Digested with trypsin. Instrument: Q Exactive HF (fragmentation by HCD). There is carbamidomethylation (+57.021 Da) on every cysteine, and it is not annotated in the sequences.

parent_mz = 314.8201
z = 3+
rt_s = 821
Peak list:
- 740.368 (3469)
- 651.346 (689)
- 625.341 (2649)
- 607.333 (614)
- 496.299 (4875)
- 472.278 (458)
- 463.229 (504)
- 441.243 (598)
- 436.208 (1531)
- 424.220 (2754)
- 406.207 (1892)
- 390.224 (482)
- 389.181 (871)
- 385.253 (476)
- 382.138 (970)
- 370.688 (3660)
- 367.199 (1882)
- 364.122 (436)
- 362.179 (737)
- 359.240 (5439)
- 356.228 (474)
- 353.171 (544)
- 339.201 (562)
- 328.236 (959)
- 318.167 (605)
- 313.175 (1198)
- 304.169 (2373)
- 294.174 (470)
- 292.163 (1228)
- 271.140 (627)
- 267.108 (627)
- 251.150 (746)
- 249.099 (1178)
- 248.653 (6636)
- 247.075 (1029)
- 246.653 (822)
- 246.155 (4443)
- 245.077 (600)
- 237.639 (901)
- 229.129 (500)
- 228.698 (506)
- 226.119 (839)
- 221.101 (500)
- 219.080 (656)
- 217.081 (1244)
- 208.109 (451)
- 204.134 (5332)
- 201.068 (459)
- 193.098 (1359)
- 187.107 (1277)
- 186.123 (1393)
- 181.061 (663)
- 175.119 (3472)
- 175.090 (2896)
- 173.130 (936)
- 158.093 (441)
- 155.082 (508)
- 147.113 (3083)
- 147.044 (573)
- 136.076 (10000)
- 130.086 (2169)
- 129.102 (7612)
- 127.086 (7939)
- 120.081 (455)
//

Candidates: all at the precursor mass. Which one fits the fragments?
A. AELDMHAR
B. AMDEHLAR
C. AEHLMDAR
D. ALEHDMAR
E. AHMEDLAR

B, i.e. AMDEHLAR. Matched b and y ions by option: 3 for A, 10 for B, 4 for C, 4 for D and 5 for E.

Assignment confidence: confident, 99%
Fragment ions:
y1 +R 175.119
y2 +A 246.155
y3 +L 359.240
y4 +H 496.299
y4(2+) 248.653
y5 +E 625.341
y5(2+) 313.175
y6 +D 740.368
y6(2+) 370.688
y7(2+) +M 436.208
y1-17 158.093
y2-17 229.129
y5-18 607.333
y5-18(2+) 304.169
a2 175.090
int. DEH-18 364.122
int. DEH 382.138